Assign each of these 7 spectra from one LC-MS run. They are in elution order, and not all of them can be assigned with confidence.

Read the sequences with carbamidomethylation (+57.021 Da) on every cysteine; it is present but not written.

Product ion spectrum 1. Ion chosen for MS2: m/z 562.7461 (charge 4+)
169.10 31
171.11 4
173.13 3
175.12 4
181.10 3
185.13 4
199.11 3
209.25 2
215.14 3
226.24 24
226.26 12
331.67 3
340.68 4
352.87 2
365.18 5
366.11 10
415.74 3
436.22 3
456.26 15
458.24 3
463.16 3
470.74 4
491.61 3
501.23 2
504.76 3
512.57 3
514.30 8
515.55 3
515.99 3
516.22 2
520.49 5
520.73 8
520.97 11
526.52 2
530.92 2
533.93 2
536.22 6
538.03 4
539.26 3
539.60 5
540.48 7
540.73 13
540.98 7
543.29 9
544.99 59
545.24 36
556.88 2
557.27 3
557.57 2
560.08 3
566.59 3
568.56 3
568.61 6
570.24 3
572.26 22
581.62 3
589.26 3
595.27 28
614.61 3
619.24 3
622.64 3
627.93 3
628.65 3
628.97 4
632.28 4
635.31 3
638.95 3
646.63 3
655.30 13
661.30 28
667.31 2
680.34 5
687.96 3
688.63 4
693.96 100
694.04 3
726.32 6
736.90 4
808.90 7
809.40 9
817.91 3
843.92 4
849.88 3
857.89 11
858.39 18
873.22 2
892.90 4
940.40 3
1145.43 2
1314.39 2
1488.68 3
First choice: APPTS[Phospho]PPQERS[Phospho]PYHSPPSR [0.85]; else APPT[Phospho]SPPQERS[Phospho]PYHSPPSR [0.10]
Positional isomers that this scan does not fully resolve.
Backbone bonds with an ion: 10 of 18 | Observed mass: 2246.955 Da
Fragment assignments for the first candidate: y1+ at 175.12, y4+ at 456.26, y5+ at 543.29, y6+ at 680.34, y6++ at 340.68, y8++ at 470.74, y10++ at 632.28, y14++ at 857.89, y14+++ at 572.26, y15+++ at 627.93, y17+++ at 693.96, y18+++ at 726.32, y18++++ at 544.99, b2+ at 169.10, y6-H2O++ at 331.67, y14-H3PO4++ at 808.90, b5-H3PO4+ at 436.22, int(PTS[Phospho]) at 366.11, int(PPTS[Phospho]) at 463.16, y18++++ iso1 at 545.24, y14-H3PO4++ iso1 at 809.40, y14++ iso1 at 858.39

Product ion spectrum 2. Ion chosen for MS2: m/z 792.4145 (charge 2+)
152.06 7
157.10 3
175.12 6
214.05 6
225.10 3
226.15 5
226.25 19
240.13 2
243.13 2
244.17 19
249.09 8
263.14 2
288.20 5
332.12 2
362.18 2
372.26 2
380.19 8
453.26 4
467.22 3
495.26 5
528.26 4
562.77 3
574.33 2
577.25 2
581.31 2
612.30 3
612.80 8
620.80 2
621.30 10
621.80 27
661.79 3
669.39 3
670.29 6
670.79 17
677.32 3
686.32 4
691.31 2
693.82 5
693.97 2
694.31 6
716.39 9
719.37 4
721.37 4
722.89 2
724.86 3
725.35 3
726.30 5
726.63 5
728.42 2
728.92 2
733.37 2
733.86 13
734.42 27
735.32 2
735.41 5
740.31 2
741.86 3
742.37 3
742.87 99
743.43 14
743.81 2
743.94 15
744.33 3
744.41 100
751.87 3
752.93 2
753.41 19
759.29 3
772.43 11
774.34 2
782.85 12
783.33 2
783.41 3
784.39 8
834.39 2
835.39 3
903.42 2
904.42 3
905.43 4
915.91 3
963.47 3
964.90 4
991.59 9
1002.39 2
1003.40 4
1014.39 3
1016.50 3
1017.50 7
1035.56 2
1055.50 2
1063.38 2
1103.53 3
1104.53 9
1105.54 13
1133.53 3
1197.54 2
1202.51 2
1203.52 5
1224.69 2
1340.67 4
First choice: [Gln->pyro-Glu]-QKVSS[Phospho]PPKPVSAAPK [0.55]; else [Gln->pyro-Glu]-QKVS[Phospho]SPPKPVSAAPK [0.35]
Positional isomers that this scan does not fully resolve.
Observed mass: 1582.814 Da
Fragment assignments for the first candidate: y2+ at 244.17, y7+ at 669.39, y10+ at 991.59, b2+ at 240.13, b13+ at 1340.67, b14++ at 719.37, y2-H2O+ at 226.15, y12-H3PO4++ at 574.33, b5-H3PO4+ at 495.26, parent-H3PO4++ at 743.43, parent-H2O++ at 783.41, parent-H3PO4++ iso1 at 743.94

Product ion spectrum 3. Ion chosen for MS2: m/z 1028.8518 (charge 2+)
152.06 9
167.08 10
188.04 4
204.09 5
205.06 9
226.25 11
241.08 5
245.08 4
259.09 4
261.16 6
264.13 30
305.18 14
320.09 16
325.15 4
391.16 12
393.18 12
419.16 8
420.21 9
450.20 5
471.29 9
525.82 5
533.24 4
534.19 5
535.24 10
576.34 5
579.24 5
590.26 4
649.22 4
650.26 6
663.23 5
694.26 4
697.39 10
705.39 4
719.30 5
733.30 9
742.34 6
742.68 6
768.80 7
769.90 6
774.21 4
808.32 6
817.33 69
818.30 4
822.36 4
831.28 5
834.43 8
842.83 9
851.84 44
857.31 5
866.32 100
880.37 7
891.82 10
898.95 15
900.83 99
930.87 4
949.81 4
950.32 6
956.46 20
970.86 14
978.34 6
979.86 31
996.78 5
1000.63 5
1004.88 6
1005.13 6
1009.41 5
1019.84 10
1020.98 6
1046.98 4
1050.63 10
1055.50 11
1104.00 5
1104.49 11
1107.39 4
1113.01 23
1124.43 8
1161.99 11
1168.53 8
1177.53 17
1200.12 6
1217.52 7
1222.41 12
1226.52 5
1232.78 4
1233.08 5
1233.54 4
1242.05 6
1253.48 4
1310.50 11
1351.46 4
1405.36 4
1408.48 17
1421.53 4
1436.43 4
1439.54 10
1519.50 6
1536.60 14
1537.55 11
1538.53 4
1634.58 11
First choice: ASS[Phospho]PPEGEDEFT[Phospho]DDDGTK [0.98]
Backbone bonds with an ion: 13 of 17 | Observed mass: 2055.689 Da
Fragment assignments: y3+ at 305.18, y4+ at 420.21, y5+ at 535.24, y6+ at 650.26, y7+ at 831.28, y8+ at 978.34, y9+ at 1107.39, y10+ at 1222.41, y11+ at 1351.46, y12+ at 1408.48, y14+ at 1634.58, y15++ at 866.32, y16++ at 949.81, b6+ at 649.22, b9+ at 950.32, y7-H3PO4+ at 733.30, y8-H3PO4+ at 880.37, y9-H3PO4+ at 1009.41, y10-H3PO4+ at 1124.43, y11-H3PO4+ at 1253.48, y12-H3PO4+ at 1310.50, y13-H3PO4+ at 1439.54, y13-H2O+ at 1519.50, y14-H3PO4+ at 1536.60, y14-H3PO4++ at 768.80, y15-H3PO4++ at 817.33, y15-H2O++ at 857.31, y16-H3PO4++ at 900.83, b4-H3PO4+ at 325.15, parent-H3PO4++ at 979.86, parent-H2O++ at 1019.84, int(ED) at 245.08

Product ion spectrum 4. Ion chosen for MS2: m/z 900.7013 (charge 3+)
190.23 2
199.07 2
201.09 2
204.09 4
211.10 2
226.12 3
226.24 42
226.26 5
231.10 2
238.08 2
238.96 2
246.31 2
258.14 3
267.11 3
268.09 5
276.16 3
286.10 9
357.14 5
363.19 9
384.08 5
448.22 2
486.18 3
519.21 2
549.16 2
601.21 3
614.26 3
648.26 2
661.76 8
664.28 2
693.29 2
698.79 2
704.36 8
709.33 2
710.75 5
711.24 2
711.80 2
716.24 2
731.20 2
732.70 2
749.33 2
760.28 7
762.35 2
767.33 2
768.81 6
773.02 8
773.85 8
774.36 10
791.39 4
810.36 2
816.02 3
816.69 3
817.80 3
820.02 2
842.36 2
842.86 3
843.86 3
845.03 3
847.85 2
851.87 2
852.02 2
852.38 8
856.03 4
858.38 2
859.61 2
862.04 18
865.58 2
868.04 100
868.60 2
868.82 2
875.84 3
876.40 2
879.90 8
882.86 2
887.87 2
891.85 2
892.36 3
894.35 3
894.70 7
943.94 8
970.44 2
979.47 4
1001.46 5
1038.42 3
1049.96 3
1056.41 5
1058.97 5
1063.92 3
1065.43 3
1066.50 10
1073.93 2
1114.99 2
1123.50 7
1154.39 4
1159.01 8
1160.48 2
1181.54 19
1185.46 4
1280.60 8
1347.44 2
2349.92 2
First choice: S[Phospho]SEAEDDKPDEHVDSSTSPMLSEK [0.60]; else SS[Phospho]EAEDDKPDEHVDSSTSPMLSEK [0.40]
Positional isomers that this scan does not fully resolve.
Observed mass: 2699.082 Da
Fragment assignments for the first candidate: y2+ at 276.16, y3+ at 363.19, y6+ at 704.36, y7+ at 791.39, y9+ at 979.47, y10+ at 1066.50, y11+ at 1181.54, y12+ at 1280.60, y13++ at 709.33, y14++ at 773.85, y16++ at 879.90, y17++ at 943.94, y18++ at 1001.46, y19++ at 1058.97, y20++ at 1123.50, y21++ at 1159.01, y22+++ at 816.02, y23+++ at 845.03, b3+ at 384.08, b10+ at 1154.39, b12++ at 710.75, b13++ at 760.28, b14++ at 817.80, y2-H2O+ at 258.14, y19-H2O++ at 1049.96, y20-NH3++ at 1114.99, b3-H3PO4+ at 286.10, b4-H3PO4+ at 357.14, b5-H3PO4+ at 486.18, b6-H3PO4+ at 601.21, b7-H3PO4+ at 716.24, b10-H3PO4+ at 1056.41, b11-H3PO4+ at 1185.46, b12-H3PO4++ at 661.76, b14-H3PO4++ at 768.81, b20-H3PO4++ at 1063.92, parent-H3PO4+++ at 868.04, parent-H2O+++ at 894.70, int(EA) at 201.09, int(EH) at 267.11, int(PDEHVD) at 693.29, y14++ iso1 at 774.36

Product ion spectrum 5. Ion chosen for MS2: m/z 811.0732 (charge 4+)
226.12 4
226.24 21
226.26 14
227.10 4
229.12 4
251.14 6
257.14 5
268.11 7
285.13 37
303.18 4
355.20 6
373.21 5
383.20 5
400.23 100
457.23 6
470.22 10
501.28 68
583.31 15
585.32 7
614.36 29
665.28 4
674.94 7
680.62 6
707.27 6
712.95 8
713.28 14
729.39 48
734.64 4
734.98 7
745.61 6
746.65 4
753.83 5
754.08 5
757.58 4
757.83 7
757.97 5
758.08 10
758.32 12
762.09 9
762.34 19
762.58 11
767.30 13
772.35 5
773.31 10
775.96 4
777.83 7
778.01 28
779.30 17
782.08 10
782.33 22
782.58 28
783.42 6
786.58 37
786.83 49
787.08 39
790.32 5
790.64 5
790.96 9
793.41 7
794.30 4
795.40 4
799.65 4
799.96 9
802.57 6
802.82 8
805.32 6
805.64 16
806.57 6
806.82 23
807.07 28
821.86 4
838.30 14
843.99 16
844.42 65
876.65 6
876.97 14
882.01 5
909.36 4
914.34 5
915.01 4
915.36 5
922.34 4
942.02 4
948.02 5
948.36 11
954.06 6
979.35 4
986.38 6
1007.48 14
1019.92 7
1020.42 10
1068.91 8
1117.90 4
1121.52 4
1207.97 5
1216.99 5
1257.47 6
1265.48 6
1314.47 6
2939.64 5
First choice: FHSM[Oxidation]EKPQFDHQNS[Phospho]S[Phospho]GSNYDDLTPQR [0.35]; else FHSM[Oxidation]EKPQFDHQNSS[Phospho]GS[Phospho]NYDDLTPQR [0.15]; else FHSM[Oxidation]EKPQFDHQNS[Phospho]SGS[Phospho]NYDDLTPQR [0.15]; else FHS[Phospho]M[Oxidation]EKPQFDHQNS[Phospho]SGSNYDDLTPQR [0.15]; else other [0.20]
Positional isomers that this scan does not fully resolve.
Observed mass: 3240.264 Da
Fragment assignments for the first candidate: y2+ at 303.18, y3+ at 400.23, y4+ at 501.28, y4++ at 251.14, y5+ at 614.36, y6+ at 729.39, y7+ at 844.42, y8+ at 1007.48, y9+ at 1121.52, y24+++ at 986.38, b2+ at 285.13, b13++ at 821.86, b18++ at 1117.90, b18+++ at 745.61, b19+++ at 799.96, b20+++ at 838.30, b21++ at 1314.47, b21+++ at 876.65, b22+++ at 914.34, b23+++ at 948.02, y3-NH3+ at 383.20, b6-H2O+ at 758.32, b18-H3PO4++ at 1068.91, b21-H3PO4++ at 1265.48, a2+ at 257.14, parent-H3PO4++++ at 786.58, parent-H2O++++ at 806.57, parent-NH3++++ at 806.82, int(PQ) at 226.12, int(DL) at 229.12, int(EKP) at 355.20, parent-H3PO4++++ iso1 at 786.83, parent-H3PO4++++ iso2 at 787.08, parent-NH3++++ iso1 at 807.07, b21+++ iso1 at 876.97, b23+++ iso1 at 948.36

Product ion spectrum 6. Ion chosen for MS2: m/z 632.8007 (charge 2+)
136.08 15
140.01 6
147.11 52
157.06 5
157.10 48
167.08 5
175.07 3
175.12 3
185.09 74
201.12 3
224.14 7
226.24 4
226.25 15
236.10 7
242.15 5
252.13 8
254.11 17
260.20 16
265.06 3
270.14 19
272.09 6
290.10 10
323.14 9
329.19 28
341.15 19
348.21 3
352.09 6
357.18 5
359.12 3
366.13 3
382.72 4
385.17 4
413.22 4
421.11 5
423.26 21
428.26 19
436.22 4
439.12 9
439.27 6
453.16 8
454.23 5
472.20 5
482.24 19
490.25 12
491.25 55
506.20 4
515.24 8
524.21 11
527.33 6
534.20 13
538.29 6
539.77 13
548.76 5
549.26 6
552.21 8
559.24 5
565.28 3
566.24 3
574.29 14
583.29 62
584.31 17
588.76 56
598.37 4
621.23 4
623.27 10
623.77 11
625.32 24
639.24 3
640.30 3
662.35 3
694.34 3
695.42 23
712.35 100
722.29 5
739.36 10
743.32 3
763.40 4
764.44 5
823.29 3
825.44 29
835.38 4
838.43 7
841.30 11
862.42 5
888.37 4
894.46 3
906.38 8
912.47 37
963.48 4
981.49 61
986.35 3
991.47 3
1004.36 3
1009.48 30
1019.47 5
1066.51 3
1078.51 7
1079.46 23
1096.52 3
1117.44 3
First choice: SSDLS[Phospho]PAVVPGR [0.90]
Backbone bonds with an ion: 9 of 11 | Observed mass: 1263.587 Da
Fragment assignments: y1+ at 175.12, y3+ at 329.19, y4+ at 428.26, y5+ at 527.33, y6+ at 598.37, y7+ at 695.42, y7++ at 348.21, y8+ at 862.42, b2+ at 175.07, b3+ at 290.10, y8-H3PO4+ at 764.44, y8-H3PO4++ at 382.72, y9-H3PO4++ at 439.27, b2-H2O+ at 157.06, b3-H2O+ at 272.09, b4-H2O+ at 385.17, b5-H3PO4+ at 472.20, b7-H3PO4+ at 640.30, b8-H3PO4+ at 739.36, b9-H3PO4+ at 838.43

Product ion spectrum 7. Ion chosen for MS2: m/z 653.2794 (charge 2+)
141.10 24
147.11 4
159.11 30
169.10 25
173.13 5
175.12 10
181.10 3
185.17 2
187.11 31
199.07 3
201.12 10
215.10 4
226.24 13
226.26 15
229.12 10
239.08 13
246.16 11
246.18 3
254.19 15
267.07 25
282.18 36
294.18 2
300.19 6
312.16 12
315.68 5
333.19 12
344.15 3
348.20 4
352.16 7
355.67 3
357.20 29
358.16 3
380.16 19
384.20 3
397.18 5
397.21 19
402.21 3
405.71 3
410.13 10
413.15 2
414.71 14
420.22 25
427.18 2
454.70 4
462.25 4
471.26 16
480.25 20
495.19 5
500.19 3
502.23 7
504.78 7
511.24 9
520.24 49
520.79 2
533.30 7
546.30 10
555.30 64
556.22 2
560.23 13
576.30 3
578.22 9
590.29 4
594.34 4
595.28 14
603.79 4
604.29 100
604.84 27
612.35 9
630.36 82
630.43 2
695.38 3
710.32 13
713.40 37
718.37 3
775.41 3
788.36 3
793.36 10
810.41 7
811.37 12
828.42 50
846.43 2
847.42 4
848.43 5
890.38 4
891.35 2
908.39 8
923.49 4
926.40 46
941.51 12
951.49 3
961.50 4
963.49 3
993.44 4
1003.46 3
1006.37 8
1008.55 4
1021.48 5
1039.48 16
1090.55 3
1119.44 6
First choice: S[Phospho]VLDT[Phospho]PLSSAR [0.98]
Backbone bonds with an ion: 9 of 10 | Observed mass: 1304.544 Da
Fragment assignments: y1+ at 175.12, y2+ at 246.16, y3+ at 333.19, y4+ at 420.22, y5+ at 533.30, y6+ at 630.36, y6++ at 315.68, y7+ at 811.37, y8+ at 926.40, y9+ at 1039.48, y9++ at 520.24, b2+ at 267.07, b3+ at 380.16, b4+ at 495.19, y4-H2O+ at 402.21, y6-H2O+ at 612.35, y7-H3PO4+ at 713.40, y7-H2O+ at 793.36, y7-H3PO4++ at 357.20, y7-H2O++ at 397.18, y8-H3PO4+ at 828.42, y8-H2O+ at 908.39, y8-H3PO4++ at 414.71, y8-H2O++ at 454.70, y9-H3PO4+ at 941.51, y9-H2O+ at 1021.48, y9-H3PO4++ at 471.26, y9-H2O++ at 511.24, y10-H3PO4++ at 520.79, b2-H3PO4+ at 169.10, b3-H3PO4+ at 282.18, b4-H3PO4+ at 397.21, b5-H3PO4+ at 578.22, b7-H3PO4+ at 788.36, a2+ at 239.08, a3+ at 352.16, parent-H3PO4++ at 604.29, int(LS-CO) at 173.13, int(LS) at 201.12, int(LD) at 229.12, int(LDT[Phospho]) at 410.13

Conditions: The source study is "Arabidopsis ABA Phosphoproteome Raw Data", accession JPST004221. Species: Arabidopsis thaliana. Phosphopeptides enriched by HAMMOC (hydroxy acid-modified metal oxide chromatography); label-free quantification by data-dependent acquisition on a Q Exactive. The sample: strain: Col-0; genotype: wild type; material: root; treatment: abscisic acid (ABA); dose: 50 µM; time: 0 min; extract: phosphopeptide enrichment (HAMMOC). Protein digestion was performed with trypsin. Instrument: Q Exactive; fragmentation: HCD.